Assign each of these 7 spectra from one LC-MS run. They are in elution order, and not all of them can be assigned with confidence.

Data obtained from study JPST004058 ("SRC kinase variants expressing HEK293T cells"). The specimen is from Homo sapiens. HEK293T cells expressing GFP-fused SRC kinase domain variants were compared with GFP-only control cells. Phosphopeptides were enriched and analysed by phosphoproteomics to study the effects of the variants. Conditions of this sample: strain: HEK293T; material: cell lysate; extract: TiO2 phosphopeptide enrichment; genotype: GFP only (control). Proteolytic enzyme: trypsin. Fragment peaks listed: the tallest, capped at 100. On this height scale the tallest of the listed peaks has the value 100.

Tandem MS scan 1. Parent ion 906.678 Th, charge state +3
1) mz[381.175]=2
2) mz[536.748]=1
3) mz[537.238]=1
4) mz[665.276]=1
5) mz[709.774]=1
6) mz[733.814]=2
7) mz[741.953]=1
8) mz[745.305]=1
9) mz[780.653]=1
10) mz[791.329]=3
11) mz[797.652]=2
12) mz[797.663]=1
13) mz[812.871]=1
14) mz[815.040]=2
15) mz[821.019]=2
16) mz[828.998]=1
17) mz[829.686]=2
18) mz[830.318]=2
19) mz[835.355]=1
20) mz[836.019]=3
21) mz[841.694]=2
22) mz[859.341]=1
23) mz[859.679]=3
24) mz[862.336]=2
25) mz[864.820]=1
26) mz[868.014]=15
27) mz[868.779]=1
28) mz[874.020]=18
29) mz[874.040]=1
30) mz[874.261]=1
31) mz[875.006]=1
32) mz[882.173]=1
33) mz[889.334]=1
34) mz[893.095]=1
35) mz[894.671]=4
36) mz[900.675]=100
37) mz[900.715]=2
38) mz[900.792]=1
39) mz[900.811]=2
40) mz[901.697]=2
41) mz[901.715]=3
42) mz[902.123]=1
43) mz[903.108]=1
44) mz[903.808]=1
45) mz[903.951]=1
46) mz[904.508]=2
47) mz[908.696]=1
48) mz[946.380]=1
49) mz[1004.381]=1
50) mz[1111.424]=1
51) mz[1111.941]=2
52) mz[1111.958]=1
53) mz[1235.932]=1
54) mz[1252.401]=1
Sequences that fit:
  ETS[Phospho]VS[Phospho]KEDTDHEEKAS[Phospho]NEDVTK [25%]
  ET[Phospho]SVS[Phospho]KEDTDHEEKAS[Phospho]NEDVTK [10%]
The fragments leave the site open.
Ions assigned (best match): {"665.28": "y11 2+", "733.81": "y12 2+", "791.33": "y13 2+", "1111.42": "y18 2+", "1252.40": "b10", "1235.93": "b20 2+", "1111.96": "y19-H3PO4 2+", "874.02": "prec-H3PO4 3+", "900.68": "prec-H2O 3+"}

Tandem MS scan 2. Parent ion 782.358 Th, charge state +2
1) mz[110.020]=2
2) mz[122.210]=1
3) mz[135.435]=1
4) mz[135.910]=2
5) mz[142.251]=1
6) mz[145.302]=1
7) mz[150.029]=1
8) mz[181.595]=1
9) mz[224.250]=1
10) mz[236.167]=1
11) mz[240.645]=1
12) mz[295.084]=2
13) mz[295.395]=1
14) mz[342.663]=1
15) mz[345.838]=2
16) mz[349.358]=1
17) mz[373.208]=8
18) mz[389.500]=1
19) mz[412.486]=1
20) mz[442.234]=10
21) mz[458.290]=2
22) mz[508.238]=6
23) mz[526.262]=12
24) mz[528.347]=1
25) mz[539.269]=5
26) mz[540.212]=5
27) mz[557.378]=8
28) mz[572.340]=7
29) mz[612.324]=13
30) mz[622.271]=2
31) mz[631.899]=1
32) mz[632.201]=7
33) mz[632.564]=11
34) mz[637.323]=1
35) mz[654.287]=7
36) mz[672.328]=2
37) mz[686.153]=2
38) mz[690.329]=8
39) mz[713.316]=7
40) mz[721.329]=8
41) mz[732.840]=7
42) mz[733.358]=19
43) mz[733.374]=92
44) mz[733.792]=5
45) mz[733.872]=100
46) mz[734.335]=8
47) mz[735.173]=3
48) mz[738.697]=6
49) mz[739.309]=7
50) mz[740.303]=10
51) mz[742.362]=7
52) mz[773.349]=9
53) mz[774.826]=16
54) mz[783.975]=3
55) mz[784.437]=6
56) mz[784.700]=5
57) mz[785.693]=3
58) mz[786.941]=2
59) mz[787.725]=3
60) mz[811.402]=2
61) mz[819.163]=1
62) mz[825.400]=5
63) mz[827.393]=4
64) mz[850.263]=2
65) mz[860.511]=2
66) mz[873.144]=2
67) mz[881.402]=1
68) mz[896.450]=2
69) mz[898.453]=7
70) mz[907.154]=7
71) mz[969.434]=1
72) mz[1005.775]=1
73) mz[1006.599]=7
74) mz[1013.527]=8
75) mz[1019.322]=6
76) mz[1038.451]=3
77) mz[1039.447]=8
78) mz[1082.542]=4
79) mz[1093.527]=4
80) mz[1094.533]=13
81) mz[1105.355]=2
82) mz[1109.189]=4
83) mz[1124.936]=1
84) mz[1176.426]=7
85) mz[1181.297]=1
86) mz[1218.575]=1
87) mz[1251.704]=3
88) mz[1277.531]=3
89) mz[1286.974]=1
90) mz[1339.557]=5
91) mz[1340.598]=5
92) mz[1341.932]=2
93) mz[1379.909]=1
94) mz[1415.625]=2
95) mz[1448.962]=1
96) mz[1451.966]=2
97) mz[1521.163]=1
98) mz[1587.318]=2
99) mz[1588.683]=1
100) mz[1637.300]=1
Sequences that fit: unassigned

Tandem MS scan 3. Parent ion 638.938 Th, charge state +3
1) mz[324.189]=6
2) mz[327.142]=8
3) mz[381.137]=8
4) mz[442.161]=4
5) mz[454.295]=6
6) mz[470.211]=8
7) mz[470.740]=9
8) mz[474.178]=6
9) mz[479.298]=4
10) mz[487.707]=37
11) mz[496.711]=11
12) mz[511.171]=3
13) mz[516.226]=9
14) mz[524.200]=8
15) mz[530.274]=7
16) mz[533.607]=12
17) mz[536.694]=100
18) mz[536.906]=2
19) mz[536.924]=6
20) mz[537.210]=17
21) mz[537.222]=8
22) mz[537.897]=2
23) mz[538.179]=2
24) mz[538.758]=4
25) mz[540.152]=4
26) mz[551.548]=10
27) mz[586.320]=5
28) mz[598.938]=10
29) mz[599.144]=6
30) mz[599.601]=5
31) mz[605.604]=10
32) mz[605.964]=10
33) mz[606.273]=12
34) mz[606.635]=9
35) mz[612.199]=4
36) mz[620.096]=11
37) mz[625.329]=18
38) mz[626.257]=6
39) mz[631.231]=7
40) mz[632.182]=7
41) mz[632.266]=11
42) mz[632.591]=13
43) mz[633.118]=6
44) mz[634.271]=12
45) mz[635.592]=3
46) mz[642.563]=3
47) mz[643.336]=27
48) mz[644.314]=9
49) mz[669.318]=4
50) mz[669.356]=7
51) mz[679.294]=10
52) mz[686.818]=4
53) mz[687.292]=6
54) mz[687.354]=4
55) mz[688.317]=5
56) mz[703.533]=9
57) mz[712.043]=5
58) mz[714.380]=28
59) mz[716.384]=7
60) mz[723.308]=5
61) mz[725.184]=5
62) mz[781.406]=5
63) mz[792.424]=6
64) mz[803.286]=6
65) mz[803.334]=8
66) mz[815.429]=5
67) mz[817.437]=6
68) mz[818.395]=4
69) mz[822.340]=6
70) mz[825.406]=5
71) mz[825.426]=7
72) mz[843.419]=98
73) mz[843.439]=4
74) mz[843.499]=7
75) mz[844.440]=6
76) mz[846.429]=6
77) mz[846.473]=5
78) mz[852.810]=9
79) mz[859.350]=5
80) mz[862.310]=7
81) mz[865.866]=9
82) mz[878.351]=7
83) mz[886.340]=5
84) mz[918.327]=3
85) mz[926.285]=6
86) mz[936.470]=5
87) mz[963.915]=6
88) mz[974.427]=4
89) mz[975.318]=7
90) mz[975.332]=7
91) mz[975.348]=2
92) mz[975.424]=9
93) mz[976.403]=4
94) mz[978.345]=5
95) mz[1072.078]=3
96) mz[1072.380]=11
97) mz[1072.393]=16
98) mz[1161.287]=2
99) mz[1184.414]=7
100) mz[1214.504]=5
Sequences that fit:
  KAGLESGAEPGDGDS[Phospho]DTTK [60%]
  KAGLESGAEPGDGDSDT[Phospho]TK [15%]
  KAGLESGAEPGDGDSDTT[Phospho]K [10%]
The fragments leave the site open.
Protein match: H/ACA ribonucleoprotein complex subunit DKC1 (DKC1, O60832)
Ions assigned (best match): {"631.23": "y5", "803.29": "y7", "975.33": "y9", "1072.38": "y10", "536.69": "y10 2+", "586.32": "b6", "643.34": "b7", "714.38": "b8", "843.42": "b9", "470.74": "b10 2+", "487.71": "y10-H3PO4 2+", "1184.41": "y11-NH3", "625.33": "b7-H2O", "825.41": "b9-H2O", "634.27": "b14-NH3 2+", "815.43": "a9", "606.27": "prec-H3PO4 3+"}

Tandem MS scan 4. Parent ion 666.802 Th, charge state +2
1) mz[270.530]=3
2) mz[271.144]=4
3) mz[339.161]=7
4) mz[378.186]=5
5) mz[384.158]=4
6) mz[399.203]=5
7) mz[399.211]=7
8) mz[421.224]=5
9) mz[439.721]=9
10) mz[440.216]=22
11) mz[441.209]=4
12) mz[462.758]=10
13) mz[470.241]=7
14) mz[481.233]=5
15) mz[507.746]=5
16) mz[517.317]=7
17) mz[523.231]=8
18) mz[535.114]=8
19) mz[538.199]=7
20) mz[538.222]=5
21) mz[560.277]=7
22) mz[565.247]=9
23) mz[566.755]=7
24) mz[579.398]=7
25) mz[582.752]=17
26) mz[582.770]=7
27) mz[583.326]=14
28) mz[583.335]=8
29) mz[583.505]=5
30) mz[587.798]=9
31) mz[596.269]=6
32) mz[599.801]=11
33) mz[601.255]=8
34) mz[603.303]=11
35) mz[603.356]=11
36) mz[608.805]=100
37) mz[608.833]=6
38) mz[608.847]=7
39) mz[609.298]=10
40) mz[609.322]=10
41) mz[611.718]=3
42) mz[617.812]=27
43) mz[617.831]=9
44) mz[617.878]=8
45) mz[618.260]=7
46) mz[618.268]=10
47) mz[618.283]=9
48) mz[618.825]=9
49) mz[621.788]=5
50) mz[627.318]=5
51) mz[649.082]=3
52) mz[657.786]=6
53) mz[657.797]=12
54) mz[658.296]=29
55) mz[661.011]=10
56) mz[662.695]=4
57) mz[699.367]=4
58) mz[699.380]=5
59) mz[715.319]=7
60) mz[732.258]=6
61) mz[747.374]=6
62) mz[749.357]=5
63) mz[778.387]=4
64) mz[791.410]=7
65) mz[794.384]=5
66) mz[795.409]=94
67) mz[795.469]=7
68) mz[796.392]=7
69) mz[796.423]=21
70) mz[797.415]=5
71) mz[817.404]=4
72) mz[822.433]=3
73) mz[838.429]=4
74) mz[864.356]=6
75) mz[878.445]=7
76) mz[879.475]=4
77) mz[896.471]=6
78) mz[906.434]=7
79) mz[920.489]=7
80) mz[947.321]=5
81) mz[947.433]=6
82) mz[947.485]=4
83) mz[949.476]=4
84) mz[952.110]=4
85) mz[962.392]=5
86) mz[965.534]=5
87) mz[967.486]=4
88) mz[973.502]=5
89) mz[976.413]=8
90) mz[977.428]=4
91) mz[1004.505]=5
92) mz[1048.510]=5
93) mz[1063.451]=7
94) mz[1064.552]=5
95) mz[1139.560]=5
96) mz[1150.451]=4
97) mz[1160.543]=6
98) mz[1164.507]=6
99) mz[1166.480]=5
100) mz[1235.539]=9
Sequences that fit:
  PATST[Phospho]PDLASHR [90%]
  PATS[Phospho]TPDLASHR [5%]
The fragments leave the site open.
Modifications: phosphorylation on T5
Share of listed intensity explained: 34%
Protein match: Tyrosine-protein phosphatase non-receptor type 14 (PTPN14, Q15678)
Ions assigned (best match): {"399.21": "y3", "470.24": "y4", "583.34": "y5", "795.41": "y7", "976.41": "y8", "1063.45": "y9", "1164.51": "y10", "582.75": "y10 2+", "1235.54": "y11", "618.27": "y11 2+", "538.20": "b5", "778.39": "y7-NH3", "878.45": "y8-H3PO4", "439.72": "y8-H3PO4 2+", "523.23": "y9-H2O 2+", "339.16": "b4-H2O", "440.22": "b5-H3PO4", "732.26": "b7-H2O", "617.81": "prec-H3PO4 2+", "657.80": "prec-H2O 2+", "658.30": "prec-NH3 2+"}

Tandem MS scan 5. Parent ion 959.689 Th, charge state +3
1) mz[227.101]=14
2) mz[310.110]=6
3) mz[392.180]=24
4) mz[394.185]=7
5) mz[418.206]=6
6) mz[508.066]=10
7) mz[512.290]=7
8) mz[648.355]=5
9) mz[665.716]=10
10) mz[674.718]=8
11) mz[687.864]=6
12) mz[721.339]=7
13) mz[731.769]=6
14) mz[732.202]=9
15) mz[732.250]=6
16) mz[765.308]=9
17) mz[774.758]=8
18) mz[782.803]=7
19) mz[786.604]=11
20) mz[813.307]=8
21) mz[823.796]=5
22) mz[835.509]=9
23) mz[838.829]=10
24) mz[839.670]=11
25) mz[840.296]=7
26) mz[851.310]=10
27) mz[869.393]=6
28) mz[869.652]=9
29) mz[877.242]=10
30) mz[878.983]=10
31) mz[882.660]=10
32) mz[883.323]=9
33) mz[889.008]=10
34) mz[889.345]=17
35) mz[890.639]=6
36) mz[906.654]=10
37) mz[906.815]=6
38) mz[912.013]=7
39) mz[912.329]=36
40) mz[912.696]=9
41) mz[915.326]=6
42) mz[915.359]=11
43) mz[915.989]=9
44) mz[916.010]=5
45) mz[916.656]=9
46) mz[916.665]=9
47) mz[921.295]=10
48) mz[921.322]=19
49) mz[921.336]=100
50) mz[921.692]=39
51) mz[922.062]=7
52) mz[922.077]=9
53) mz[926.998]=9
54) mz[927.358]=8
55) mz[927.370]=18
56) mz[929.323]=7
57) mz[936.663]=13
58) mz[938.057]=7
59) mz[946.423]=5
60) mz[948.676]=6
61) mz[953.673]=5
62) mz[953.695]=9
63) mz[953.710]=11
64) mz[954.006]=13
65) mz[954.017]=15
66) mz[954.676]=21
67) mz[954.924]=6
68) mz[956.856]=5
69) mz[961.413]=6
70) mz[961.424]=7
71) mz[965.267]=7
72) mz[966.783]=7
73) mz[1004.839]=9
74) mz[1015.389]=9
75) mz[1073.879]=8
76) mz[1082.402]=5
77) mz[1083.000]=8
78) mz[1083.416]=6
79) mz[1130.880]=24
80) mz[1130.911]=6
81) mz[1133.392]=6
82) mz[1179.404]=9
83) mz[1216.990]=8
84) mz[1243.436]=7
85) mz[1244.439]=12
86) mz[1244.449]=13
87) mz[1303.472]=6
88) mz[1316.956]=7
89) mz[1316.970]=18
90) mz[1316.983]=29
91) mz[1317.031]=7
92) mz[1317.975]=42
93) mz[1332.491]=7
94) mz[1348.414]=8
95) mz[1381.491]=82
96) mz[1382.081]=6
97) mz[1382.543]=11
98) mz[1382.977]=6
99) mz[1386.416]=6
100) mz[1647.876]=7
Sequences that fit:
  DT[Phospho]HEDHDTSTENTDESNHDPQFEP [30%]
  DTHEDHDTS[Phospho]TENTDESNHDPQFEP [15%]
  DTHEDHDT[Phospho]STENTDESNHDPQFEP [10%]
The fragments leave the site open.
Ions assigned (best match): {"392.18": "y3", "765.31": "y13 2+", "921.34": "y23 3+", "1348.41": "b11", "674.72": "b11 2+", "1004.84": "b17 2+", "1130.88": "b19 2+", "1179.40": "b20 2+", "1243.44": "b21 2+", "1316.97": "b22 2+", "1381.49": "b23 2+", "227.10": "y2-H2O", "915.36": "y16-NH3 2+", "665.72": "b11-H2O 2+", "1332.49": "b23-H3PO4 2+", "953.67": "prec-H2O 3+", "954.01": "prec-NH3 3+"}

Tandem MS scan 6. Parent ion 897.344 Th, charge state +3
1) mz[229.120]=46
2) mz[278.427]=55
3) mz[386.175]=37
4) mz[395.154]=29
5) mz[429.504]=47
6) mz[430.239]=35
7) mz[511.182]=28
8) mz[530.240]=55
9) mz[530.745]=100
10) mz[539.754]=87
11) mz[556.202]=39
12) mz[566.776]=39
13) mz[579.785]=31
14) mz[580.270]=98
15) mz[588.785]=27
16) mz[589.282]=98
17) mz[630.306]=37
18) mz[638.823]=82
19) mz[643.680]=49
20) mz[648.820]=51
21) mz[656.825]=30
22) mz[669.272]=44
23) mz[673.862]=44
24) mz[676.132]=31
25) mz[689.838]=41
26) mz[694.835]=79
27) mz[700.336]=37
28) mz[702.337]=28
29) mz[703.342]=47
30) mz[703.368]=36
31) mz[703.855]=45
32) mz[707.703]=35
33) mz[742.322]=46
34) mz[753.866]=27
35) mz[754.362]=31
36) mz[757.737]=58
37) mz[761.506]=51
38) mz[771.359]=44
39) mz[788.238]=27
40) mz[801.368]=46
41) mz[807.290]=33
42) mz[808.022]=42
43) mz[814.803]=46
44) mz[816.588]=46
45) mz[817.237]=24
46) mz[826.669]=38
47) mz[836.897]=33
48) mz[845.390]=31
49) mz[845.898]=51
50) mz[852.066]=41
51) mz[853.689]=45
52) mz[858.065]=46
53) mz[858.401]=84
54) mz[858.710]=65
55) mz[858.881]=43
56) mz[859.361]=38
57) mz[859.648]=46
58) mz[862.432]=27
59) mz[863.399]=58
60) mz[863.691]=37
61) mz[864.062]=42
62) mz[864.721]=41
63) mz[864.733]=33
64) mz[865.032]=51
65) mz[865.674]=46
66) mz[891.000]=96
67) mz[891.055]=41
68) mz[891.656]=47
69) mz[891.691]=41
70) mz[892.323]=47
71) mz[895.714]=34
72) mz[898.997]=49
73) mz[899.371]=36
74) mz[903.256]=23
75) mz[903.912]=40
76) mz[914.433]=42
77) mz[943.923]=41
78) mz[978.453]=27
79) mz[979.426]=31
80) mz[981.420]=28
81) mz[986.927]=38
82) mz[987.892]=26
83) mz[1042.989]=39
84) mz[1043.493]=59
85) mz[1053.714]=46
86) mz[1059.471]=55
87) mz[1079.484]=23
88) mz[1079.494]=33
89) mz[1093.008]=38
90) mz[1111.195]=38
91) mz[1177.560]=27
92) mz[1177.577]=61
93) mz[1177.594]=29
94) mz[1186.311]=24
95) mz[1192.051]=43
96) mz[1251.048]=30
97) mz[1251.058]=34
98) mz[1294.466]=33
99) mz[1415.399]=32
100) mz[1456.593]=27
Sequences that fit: unidentified

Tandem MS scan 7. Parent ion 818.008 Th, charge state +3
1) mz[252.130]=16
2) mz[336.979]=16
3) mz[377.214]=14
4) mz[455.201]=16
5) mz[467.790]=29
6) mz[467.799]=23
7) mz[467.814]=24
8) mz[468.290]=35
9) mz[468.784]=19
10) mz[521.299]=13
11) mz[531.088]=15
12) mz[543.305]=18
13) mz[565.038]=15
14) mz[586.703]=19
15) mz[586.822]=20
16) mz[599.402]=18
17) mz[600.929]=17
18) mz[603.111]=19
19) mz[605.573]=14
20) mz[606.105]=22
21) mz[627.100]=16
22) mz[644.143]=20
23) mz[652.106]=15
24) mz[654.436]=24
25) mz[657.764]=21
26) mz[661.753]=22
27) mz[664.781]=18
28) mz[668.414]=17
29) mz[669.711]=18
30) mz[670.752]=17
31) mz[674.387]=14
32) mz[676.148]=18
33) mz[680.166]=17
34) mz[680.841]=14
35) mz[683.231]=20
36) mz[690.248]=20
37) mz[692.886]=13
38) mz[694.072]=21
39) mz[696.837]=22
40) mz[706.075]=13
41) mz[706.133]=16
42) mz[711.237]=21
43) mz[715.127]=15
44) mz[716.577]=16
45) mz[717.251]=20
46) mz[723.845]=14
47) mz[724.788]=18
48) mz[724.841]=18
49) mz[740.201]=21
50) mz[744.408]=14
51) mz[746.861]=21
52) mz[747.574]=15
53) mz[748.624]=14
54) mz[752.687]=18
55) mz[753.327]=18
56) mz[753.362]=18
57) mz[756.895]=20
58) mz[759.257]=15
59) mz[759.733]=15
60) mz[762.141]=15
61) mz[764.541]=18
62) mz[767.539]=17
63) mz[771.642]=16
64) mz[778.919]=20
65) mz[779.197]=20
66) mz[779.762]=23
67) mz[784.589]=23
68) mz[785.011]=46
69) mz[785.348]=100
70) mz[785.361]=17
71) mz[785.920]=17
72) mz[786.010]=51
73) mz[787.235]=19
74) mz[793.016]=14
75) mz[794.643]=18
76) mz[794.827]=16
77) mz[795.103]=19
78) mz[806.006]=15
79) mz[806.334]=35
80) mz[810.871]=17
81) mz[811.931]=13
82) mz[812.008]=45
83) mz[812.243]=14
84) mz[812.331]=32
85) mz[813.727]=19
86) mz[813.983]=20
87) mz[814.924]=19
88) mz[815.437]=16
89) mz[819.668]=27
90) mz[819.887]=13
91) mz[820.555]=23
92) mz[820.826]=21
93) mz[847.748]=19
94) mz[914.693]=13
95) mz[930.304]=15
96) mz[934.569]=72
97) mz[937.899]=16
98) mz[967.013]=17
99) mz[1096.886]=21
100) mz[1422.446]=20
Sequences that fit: no peptide assigned